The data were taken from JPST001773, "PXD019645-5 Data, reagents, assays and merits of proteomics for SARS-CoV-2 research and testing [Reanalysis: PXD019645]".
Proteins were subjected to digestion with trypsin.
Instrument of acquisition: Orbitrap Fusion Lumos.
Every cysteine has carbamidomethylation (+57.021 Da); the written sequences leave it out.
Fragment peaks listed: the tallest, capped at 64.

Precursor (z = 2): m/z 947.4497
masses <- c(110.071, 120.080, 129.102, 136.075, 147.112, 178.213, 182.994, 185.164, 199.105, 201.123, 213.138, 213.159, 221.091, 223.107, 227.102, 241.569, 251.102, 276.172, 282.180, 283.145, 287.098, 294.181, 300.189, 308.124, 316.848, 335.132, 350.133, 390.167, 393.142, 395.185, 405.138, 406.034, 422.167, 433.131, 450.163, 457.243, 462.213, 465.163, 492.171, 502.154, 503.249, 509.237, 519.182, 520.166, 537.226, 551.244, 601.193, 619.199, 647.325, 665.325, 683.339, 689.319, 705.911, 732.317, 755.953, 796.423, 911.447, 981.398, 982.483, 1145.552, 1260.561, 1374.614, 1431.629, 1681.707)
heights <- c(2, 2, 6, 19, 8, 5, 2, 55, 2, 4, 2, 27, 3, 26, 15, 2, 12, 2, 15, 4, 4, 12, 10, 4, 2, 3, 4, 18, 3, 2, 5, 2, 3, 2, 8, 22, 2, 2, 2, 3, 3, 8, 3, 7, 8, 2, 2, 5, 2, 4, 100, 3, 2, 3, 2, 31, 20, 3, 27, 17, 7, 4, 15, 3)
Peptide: VISYGNDYADLPEYFK
ID confidence: 99%
Calculated mass: 1892.8832 Da
Error: +0.8 ppm
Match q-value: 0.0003
Residues whose order the peaks leave open: V1-I2, P12-E13
Ion assignments:
147.112 → y1 +K
294.181 → y2 +F
457.243 → y3 +Y
683.339 → y5 +PE
796.423 → y6 +L
911.447 → y7 +D
982.483 → y8 +A
1145.552 → y9 +Y
1260.561 → y10 +D
1374.614 → y11 +N
1431.629 → y12 +G
1681.707 → y14 +SY
213.159 → b2 +VI
300.189 → b3 +S
129.102 → y1-H2O
665.325 → y5-H2O
282.180 → b3-H2O
732.317 → b7-NH3
185.164 → a2
199.105 → internal-PE-CO
201.123 → internal-IS
221.091 → internal-YG
223.107 → internal-SY-CO
227.102 → internal-PE
251.102 → internal-SY
287.098 → internal-GND
308.124 → internal-SYG
335.132 → internal-YGN
350.133 → internal-DYA
390.167 → internal-PEY
393.142 → internal-NDY
422.167 → internal-SYGN
450.163 → internal-YGND
465.163 → internal-DYAD
503.249 → internal-LPEY
120.080 → imm(F)
136.075 → imm(Y)